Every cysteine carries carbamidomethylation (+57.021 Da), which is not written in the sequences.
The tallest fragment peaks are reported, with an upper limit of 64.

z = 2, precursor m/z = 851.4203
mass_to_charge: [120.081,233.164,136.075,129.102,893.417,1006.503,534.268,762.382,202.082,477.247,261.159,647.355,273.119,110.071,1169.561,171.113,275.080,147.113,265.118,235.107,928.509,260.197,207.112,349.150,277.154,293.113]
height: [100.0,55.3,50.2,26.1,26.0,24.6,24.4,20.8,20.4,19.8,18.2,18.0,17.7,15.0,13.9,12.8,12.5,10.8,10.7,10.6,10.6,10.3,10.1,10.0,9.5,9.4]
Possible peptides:
* LFSNAYLMDLGGCLK [firm]
PTMs: only the fixed ones; Molecular formula: C76H120N18O22S2; Calculated mass: 1700.8266 Da; Intensity explained: 92%; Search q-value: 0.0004; Taxon: Equus caballus; Stretches of unproven order: L1-F2, S3-A5, G12-C13
Peaks accounted for: imm. F = 120.081; a(2) = 233.164; imm. Y = 136.075; y(1)-H2O = 129.102; y(8) = 893.417; y(9) = 1006.503; y(5) = 534.268; y(7) = 762.382; internal SN = 202.082; y(4) = 477.247; b(2) = 261.159; y(6) = 647.355; internal SNA = 273.119; y(10) = 1169.561; internal LG = 171.113; internal GGC = 275.080; y(1) = 147.113; internal FS = 235.107; y(2) = 260.197; internal FS-CO = 207.112; internal FSN = 349.150; internal YL = 277.154

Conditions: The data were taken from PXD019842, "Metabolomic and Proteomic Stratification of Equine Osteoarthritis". The specimen is from Equus caballus. The peptides come from proteins digested with trypsin. The measurements were made on Q Exactive.